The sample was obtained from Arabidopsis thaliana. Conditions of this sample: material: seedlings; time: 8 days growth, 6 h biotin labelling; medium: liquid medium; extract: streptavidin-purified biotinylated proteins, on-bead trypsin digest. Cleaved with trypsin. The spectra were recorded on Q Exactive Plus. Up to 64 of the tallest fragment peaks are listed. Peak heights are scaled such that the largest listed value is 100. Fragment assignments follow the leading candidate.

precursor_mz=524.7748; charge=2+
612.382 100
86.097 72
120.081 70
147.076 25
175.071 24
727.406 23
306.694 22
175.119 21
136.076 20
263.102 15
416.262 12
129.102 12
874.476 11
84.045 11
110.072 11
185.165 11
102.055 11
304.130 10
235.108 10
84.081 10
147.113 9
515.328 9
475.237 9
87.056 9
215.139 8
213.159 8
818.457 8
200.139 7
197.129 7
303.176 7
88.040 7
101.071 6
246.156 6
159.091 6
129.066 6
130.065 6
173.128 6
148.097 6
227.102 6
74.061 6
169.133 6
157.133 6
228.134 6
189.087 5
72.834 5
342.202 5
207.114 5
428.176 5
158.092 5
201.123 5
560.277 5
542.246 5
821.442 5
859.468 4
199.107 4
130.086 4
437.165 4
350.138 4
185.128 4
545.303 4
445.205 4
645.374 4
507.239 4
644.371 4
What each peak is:
175.119	y_1
303.176	y_2
416.262	y_3
515.328	y_4
612.382	y_5
306.694	y_5^2
727.406	y_6
874.476	y_7
175.071	b_2
437.165	b_4
158.092	y_1-NH3
304.130	b_3-H2O
147.076	a_2
169.133	int PV-CO
185.165	int VI-CO
197.129	int PV
207.114	int SF-CO
213.159	int VI
235.108	int SF
263.102	int FD
84.045	Q-NH3 immonium
86.097	L/I immonium
88.040	D immonium
101.071	Q immonium
120.081	F immonium
Candidate sequences: {"SSFDPVIQR": "high"}
Modified residues: none
Formula: C46H73N13O15
Calculated monoisotopic mass: 1047.5349 Da
Precursor error: +0.1 ppm
Share of listed intensity explained: 66%
Bonds covered: 7 of 8
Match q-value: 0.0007
Measured neutral mass: 1047.535 Da
Cleavage: one end was not made by the enzyme